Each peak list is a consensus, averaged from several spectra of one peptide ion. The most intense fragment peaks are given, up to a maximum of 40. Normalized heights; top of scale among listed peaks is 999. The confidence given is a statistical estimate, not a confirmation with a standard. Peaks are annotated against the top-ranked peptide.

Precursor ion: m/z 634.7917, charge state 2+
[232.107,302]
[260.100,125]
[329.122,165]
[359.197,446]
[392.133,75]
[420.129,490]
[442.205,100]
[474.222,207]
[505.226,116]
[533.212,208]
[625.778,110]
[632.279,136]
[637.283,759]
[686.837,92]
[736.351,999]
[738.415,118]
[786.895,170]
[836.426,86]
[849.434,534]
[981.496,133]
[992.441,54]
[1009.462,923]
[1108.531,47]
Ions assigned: 736.351 = y6+, 1009.462 = y8+, 637.283 = y5+, 849.434 = y7+, 420.129 = b3+, 359.197 = y3+, 232.107 = a2+, 533.212 = b4+, 474.222 = y4+, 632.279 = b5+, 260.100 = b2+, 505.226 = y8++, 625.778 = precursor-H2O++, 392.133 = a3+, 992.441 = y8-NH3+, 1108.531 = y9+
Proposed peptide: C(cam)VC(cam)IVYDPSR, 0.99
Matched intensity: 86%
Bond coverage: 7 of 9

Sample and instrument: Sample source (organism): Zea mays. Tandem mass spectra were obtained by CID.